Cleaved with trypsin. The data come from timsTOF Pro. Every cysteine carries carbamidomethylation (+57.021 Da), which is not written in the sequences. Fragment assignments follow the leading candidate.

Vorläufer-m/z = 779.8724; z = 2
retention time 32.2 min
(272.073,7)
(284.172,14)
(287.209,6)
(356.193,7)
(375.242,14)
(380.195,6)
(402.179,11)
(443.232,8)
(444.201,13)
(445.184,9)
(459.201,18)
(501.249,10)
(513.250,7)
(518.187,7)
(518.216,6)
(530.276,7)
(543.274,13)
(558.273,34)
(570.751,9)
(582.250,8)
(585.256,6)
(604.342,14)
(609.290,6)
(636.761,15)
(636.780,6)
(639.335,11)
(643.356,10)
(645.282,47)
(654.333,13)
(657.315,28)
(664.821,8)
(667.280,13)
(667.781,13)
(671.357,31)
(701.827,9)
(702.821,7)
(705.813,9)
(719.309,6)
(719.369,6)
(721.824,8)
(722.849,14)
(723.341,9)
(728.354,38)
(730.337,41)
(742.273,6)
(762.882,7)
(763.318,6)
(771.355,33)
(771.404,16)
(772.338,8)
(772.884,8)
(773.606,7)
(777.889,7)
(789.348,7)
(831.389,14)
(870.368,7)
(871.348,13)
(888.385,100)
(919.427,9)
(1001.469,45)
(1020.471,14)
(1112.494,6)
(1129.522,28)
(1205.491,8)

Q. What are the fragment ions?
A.
- y2+, 284.172
- y3+, 444.201
- y4+, 543.274
- y5+, 657.315
- y6+, 728.354
- y7+, 888.385
- y8+, 1001.469
- y9+, 1129.522
- y10++, 645.282
- y11++, 701.827
- y12++, 730.337
- b5+, 558.273
- b6+, 671.357
- b7+, 831.389
- y9-NH3+, 1112.494
- y12-NH3++, 721.824
- b6-NH3+, 654.333
- a5+, 530.276
- p-NH3++, 771.355
- internal-ICQ, 402.179
- internal-GICQ, 459.201

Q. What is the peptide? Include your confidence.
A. VGICQICANVCHK, confident, 99%

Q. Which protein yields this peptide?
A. UBR-type domain-containing protein (EDS130_LOCUS17838, A0A814L2P8, Adineta ricciae), residues 1370 to 1382 (shared; other genes: 9).

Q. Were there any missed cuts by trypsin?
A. There are none.